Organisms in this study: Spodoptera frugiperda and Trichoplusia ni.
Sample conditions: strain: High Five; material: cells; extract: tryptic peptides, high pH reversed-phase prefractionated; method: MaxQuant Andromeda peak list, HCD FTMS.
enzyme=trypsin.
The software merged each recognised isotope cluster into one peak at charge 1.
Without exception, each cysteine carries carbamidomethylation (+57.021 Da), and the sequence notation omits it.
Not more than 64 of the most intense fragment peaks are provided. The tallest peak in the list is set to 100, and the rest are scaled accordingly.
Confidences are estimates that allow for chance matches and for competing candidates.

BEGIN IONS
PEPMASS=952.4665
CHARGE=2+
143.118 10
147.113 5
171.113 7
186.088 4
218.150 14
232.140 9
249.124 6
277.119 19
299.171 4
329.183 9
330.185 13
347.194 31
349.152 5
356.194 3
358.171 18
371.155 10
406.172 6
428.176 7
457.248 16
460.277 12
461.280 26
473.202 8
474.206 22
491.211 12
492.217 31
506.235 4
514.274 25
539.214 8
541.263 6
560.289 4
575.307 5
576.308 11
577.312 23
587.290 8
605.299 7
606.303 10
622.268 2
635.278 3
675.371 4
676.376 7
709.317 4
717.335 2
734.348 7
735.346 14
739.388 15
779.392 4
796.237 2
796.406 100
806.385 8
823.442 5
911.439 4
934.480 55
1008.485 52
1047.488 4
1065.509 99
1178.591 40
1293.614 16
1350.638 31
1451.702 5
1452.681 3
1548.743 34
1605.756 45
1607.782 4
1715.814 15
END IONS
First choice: GIQGPTGDLGPDGPQGPQGR
Certainty: very strong, 99%
Formula: C79H126N26O29; Theoretical neutral mass: 1902.9184 Da; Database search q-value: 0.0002; Protein match: Collagen alpha-1(IV) chain (LOC113501211, A0A7E5WD26); Location: 865-884; Protein's organism: Trichoplusia ni; Measured neutral mass: 1902.918 Da; Residues the ladder does not order: G1-I2, P14-Q15, P17-Q18, G19-R20
Identified fragments:
ion	m/z
a_2	143.118
b_2	171.113
int(QG)	186.088
y_2	232.140
b_3	299.171
b_4	356.194
int(PTGD)	371.155
y_4	457.248
y_5	514.274
int(PTGDLG)	541.263
b_8-NH3	709.317
y_15-H2O^2	717.335
y_7	739.388
y_8	796.406
y_9	911.439
y_10	1008.485
y_11-H2O	1047.488
y_11	1065.509
y_12	1178.591
y_13	1293.614
y_14	1350.638
y_15	1451.702
y_16	1548.743
y_17	1605.756
y_18-H2O	1715.814